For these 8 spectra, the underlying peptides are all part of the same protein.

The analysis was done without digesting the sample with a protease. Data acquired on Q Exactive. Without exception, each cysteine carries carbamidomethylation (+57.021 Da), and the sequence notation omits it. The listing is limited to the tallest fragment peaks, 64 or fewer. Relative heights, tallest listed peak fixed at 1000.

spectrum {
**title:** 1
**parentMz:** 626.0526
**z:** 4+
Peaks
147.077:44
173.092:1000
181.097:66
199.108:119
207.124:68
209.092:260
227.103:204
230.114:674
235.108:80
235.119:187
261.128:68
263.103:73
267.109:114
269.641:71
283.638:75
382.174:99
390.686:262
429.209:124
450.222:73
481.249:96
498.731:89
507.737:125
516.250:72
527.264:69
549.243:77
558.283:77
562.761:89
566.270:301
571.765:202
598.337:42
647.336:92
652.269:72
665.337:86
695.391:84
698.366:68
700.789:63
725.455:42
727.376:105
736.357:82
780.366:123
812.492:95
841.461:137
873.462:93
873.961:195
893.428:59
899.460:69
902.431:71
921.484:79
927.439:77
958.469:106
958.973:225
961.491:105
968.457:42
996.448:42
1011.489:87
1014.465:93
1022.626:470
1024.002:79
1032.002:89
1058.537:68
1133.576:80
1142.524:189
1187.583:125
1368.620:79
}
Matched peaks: y2 +PG at 173.092; y8 at 899.460; y10 +PH at 1133.576; b4 at 429.209; b5 +H at 566.270; b5++ at 283.638; b6 +V at 665.337; b7 +D at 780.366; b7++ at 390.686; b8 +F at 927.439; b9 +S at 1014.465; b9++ at 507.737; b10 +Q at 1142.524; b10++ at 571.765; b12 +PE at 1368.620; b17++ at 958.469; b18++ +F at 1032.002; y10-H2O++ at 558.283; b5-NH3 at 549.243; b7-NH3++ at 382.174; b9-H2O at 996.448; b9-H2O++ at 498.731; b10-H2O++ at 562.761; int. PE-CO at 199.108; int. PH-CO at 207.124; int. PE-H2O at 209.092; int. PE at 227.103; int. FS at 235.108; int. PH at 235.119; int. DF at 263.103; int. HE at 267.109; int. LFHE at 527.264; int. PHTVLF at 695.391; b17++ iso1 at 958.973
Top candidate: KGQDHVDFSQPEPHTVLFHEPG [confident]

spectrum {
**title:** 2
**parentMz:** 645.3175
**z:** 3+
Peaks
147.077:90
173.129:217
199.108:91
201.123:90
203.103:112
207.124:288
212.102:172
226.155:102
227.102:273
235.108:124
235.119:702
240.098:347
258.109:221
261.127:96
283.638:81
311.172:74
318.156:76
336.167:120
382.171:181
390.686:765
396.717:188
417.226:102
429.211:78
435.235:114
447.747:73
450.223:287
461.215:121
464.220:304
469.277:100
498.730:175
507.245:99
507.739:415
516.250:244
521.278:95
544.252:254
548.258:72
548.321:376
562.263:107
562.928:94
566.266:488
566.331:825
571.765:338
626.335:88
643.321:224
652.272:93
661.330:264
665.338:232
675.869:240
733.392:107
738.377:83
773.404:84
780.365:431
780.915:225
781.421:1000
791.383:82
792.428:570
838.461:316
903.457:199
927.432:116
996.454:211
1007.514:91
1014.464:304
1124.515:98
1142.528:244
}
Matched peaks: y4 at 469.277; y5 +P at 566.331; y7 +PE at 792.428; y7++ at 396.717; y9 +SQ at 1007.514; b4 at 429.211; b5 +H at 566.266; b5++ at 283.638; b6 +V at 665.338; b7 +D at 780.365; b7++ at 390.686; b8 +F at 927.432; b8++ at 464.220; b9 +S at 1014.464; b9++ at 507.739; b10 +Q at 1142.528; b10++ at 571.765; y5-H2O at 548.321; y8-NH3 at 903.457; b5-H2O at 548.258; b7-NH3++ at 382.171; b9-H2O at 996.454; b9-H2O++ at 498.730; b10-H2O at 1124.515; int. TV-CO at 173.129; int. PE-CO at 199.108; int. TV at 201.123; int. PH-CO at 207.124; int. PE at 227.102; int. FS at 235.108; int. PH at 235.119; int. PHT-H2O at 318.156; int. PHT at 336.167; int. PHTV at 435.235; int. PEPH at 461.215; int. PEPHT at 562.263; int. PEPHTV at 661.330
Top candidate: KGQDHVDFSQPEPHTVL [confident]

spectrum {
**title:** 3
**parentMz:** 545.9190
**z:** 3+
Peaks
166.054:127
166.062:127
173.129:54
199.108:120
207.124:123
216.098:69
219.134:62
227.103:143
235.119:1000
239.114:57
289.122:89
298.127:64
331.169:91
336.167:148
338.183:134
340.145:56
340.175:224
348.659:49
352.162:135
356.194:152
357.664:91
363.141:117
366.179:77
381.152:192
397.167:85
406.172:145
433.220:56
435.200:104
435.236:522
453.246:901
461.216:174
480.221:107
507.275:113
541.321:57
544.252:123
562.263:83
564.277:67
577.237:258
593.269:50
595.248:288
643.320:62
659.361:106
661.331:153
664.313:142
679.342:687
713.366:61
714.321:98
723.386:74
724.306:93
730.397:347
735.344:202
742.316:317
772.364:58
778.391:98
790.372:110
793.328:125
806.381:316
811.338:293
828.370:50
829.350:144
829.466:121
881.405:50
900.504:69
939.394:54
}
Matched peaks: y2 +TV at 219.134; y3 +H at 356.194; y4 +P at 453.246; y6 +PE at 679.342; y6++ at 340.175; b3 +QDH at 381.152; b4 +V at 480.221; b5 +D at 595.248; b5++ at 298.127; b6 +F at 742.316; b7 +S at 829.350; y3-H2O at 338.183; y4-H2O at 435.236; y5-H2O at 564.277; y6-H2O at 661.331; y6-H2O++ at 331.169; y7-NH3 at 790.372; b3-H2O at 363.141; b5-H2O at 577.237; b5-H2O++ at 289.122; b6-H2O at 724.306; b7-H2O at 811.338; b7-H2O++ at 406.172; b8-H2O at 939.394; a2 at 216.098; a6 at 714.321; int. PE-CO at 199.108; int. PH-CO at 207.124; int. PE at 227.103; int. PH at 235.119; int. HT at 239.114; int. PHT at 336.167; int. DHV at 352.162; int. PEPH at 461.216; int. PEPHT at 562.263
Top candidate: QDHVDFSQPEPHTV [confident]

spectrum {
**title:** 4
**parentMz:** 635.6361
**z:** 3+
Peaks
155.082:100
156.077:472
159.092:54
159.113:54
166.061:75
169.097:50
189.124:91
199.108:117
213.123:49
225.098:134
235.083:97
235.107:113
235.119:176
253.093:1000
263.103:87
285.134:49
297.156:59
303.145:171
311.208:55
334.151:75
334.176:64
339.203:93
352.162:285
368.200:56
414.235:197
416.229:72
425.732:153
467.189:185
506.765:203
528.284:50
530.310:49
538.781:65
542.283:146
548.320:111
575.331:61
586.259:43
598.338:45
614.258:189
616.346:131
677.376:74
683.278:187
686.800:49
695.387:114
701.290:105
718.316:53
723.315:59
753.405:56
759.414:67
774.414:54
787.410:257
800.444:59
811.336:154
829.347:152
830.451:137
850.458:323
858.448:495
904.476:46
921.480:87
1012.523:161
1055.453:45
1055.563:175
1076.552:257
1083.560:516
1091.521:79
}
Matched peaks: y1 +H at 156.077; y2 +F at 303.145; y3 +L at 416.229; y5 +TV at 616.346; y6 +H at 753.405; y7 +P at 850.458; y7++ at 425.732; y9 +PE at 1076.552; y9++ at 538.781; b2 +DH at 253.093; b3 +V at 352.162; b4 +D at 467.189; b5 +F at 614.258; b6 +S at 701.290; b7 +Q at 829.347; b9 +PE at 1055.453; y2-H2O at 285.134; y5-H2O at 598.338; y6-H2O++ at 368.200; b2-H2O at 235.083; b3-H2O at 334.151; b6-H2O at 683.278; b7-H2O at 811.336; b12-H2O++ at 686.800; a2 at 225.098; a5 at 586.259; int. FS at 235.107; int. PH at 235.119; int. DF at 263.103; int. PHTVL at 548.320; int. PHTVLF at 695.387
Top candidate: DHVDFSQPEPHTVLFH [confident]

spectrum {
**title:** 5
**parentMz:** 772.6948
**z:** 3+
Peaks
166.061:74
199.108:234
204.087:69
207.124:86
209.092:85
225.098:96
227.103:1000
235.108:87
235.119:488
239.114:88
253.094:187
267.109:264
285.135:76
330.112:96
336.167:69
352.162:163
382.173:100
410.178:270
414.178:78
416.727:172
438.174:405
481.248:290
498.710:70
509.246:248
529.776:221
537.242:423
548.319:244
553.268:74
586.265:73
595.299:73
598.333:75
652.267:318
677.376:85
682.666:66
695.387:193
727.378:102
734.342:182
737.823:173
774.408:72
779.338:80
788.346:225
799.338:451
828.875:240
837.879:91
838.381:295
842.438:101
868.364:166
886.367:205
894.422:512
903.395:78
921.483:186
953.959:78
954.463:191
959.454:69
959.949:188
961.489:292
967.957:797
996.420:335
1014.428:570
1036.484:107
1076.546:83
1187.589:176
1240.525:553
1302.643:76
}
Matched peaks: y3 +HEP at 382.173; y7 at 842.438; y9 +PH at 1076.546; y11 +PE at 1302.643; b4 at 438.174; b5 +V at 537.242; b6 +D at 652.267; b7 +F at 799.338; b8 +S at 886.367; b9 +Q at 1014.428; b11 +PE at 1240.525; b13++ +PH at 737.823; b14++ +T at 788.346; b15++ +V at 837.879; b16++ +L at 894.422; b17++ +F at 967.957; b18++ +H at 1036.484; y2-H2O at 227.103; y8-H2O at 961.489; y8-H2O++ at 481.248; y9-H2O++ at 529.776; y10-H2O at 1187.589; b8-H2O at 868.364; b9-H2O at 996.420; b9-H2O++ at 498.710; b14-H2O++ at 779.338; b15-H2O++ at 828.875; a4 at 410.178; a5 at 509.246; int. PH-CO at 207.124; int. DH-CO at 225.098; int. FS at 235.108; int. PH at 235.119; int. HT at 239.114; int. DH at 253.094; int. HE at 267.109; int. FH at 285.135; int. PHT at 336.167; int. DHV at 352.162; int. FHE at 414.178; int. PHTVL at 548.319; int. PHTVLF at 695.387
Top candidate: GQDHVDFSQPEPHTVLFHEP [confident]

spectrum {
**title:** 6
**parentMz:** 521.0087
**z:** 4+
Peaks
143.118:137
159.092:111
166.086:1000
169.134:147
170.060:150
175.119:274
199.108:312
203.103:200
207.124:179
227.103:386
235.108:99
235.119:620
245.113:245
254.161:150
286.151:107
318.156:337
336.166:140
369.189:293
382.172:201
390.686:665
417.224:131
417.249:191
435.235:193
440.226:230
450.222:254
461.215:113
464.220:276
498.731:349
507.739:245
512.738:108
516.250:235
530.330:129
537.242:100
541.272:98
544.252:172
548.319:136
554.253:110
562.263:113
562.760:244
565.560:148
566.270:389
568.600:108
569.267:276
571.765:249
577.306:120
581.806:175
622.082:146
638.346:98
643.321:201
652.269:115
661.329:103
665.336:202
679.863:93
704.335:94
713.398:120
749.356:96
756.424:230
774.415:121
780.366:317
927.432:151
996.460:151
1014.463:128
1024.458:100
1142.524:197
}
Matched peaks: y1 +F at 166.086; y6 at 713.398; b5 at 566.270; b6 +V at 665.336; b7 +D at 780.366; b7++ at 390.686; b8 +F at 927.432; b8++ at 464.220; b9 +S at 1014.463; b9++ at 507.739; b10 +Q at 1142.524; b10++ at 571.765; b15+++ at 568.600; b7-NH3++ at 382.172; b9-H2O at 996.460; b9-H2O++ at 498.731; b10-H2O++ at 562.760; int. PHT-H2O at 318.156; int. PHT at 336.166; int. PHTV at 435.235; int. PEPH at 461.215; int. PHTVL at 548.319; int. PEPHT at 562.263; int. PEPHTV at 661.329
Top candidate: KGQDHVDFSQPEPHTVLF [confident]

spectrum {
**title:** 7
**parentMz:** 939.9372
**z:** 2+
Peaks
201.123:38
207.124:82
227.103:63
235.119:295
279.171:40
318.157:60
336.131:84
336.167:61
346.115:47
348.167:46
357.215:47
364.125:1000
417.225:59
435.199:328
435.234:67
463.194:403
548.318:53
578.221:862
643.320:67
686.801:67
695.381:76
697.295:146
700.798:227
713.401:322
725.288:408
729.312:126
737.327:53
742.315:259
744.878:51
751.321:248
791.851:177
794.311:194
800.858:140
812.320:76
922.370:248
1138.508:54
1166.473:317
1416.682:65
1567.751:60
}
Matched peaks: y2 +LF at 279.171; y6 at 713.401; y12 at 1416.682; b3 +[-17.0265]-QDH at 364.125; b4 +V at 463.194; b5 +D at 578.221; b6 +F at 725.288; b7 +S at 812.320; b10 +QPE at 1166.473; b12++ +PH at 700.798; b13++ +T at 751.321; b14++ +V at 800.858; y6-H2O at 695.381; b3-H2O at 346.115; b7-H2O at 794.311; b8-H2O at 922.370; b13-H2O++ at 742.315; b14-H2O++ at 791.851; a3 at 336.131; a4 at 435.199; a6 at 697.295; int. TV at 201.123; int. PH-CO at 207.124; int. PE at 227.103; int. PH at 235.119; int. PHT-H2O at 318.157; int. PHT at 336.167; int. PHTV at 435.234; int. PHTVL at 548.318
Top candidate: [-17.0265]-QDHVDFSQPEPHTVLF [confident]

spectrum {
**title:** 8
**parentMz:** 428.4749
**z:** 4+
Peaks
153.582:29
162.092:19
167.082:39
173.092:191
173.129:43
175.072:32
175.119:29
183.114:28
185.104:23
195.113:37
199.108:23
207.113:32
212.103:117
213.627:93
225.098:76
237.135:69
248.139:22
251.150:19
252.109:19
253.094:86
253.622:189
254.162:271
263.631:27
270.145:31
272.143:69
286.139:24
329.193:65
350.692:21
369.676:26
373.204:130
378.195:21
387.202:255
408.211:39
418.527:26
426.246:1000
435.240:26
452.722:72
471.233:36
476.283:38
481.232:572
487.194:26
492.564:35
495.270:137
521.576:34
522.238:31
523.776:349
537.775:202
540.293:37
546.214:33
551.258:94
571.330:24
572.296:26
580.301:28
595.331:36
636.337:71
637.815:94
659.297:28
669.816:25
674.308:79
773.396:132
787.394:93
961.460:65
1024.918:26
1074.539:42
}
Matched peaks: y2 +PG at 173.092; y3 +R at 329.193; y4 +P at 426.246; y4++ at 213.627; y5 +N at 540.293; b2 +SS at 175.072; b6 at 636.337; b7 +H at 773.396; b7++ at 387.202; b8++ +M at 452.722; b9 +G at 961.460; b9++ at 481.232; b10 +L at 1074.539; b10++ at 537.775; b3-H2O at 270.145; b7-H2O++ at 378.195; int. PN at 212.103; int. PR at 254.162
Top candidate: SSLKGYHMGLPNPRPG [confident]

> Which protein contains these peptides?
Semaphorin-7A (Sema7a, Q9QUR8, Mus musculus).

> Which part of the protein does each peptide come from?
KGQDHVDFSQPEPHTVL (59-75), KGQDHVDFSQPEPHTVLF (59-76), KGQDHVDFSQPEPHTVLFHEPG (59-80), GQDHVDFSQPEPHTVLFHEP (60-79), QDHVDFSQPEPHTV (61-74), QDHVDFSQPEPHTVLF (61-76), DHVDFSQPEPHTVLFH (62-77), SSLKGYHMGLPNPRPG (347-362).

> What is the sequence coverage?
38 of 664 amino acid residues (6%).